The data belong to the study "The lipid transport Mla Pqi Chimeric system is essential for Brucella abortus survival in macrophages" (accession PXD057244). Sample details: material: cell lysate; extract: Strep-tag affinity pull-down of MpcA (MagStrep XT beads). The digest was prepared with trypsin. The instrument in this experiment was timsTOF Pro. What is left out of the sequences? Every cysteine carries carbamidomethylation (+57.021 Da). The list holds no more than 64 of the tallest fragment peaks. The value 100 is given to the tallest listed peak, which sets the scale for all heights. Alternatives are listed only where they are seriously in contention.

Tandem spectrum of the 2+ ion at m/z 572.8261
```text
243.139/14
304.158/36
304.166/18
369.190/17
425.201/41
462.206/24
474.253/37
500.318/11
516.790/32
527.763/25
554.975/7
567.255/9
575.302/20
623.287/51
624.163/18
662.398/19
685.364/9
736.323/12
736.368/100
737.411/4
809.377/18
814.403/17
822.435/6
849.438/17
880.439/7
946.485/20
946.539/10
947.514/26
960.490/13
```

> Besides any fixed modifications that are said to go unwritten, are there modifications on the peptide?
No.

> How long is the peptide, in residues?
Residue count: 10.

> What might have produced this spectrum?
VVPIIGFDER (prob. 99%)

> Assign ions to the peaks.
304.158 y2, 623.287 y5, 736.368 y6, 849.438 y7, 946.485 y8